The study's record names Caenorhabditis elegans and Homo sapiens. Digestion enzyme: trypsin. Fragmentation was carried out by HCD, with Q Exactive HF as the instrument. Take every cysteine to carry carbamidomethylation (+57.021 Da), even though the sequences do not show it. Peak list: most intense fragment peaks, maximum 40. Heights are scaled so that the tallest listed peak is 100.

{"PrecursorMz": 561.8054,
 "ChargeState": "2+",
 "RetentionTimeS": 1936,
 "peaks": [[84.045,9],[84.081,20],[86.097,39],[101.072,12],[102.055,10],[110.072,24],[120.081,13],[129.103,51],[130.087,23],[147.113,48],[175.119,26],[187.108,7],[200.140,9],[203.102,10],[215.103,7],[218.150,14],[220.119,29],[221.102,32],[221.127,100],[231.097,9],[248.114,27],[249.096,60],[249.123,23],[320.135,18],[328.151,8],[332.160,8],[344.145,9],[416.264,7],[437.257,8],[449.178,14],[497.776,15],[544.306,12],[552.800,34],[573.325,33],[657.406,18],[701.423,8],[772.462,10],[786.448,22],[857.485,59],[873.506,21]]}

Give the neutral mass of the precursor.
From (m/z − 1.00728) × 2 we get 1121.596 Da.

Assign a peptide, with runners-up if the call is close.
QHAELQQLR
ID confidence: high, 99%

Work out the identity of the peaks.
84.045  imm E-H2O
86.097  imm L/I
101.072  a1
102.055  imm E
110.072  imm H
175.119  y1
248.114  b2-H2O
249.096  b2-NH3
320.135  b3-NH3
416.264  y3
449.178  b4-NH3
497.776  y8^2+
552.800  p-H2O^2+
657.406  y5
786.448  y6
857.485  y7

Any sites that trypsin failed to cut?
Zero.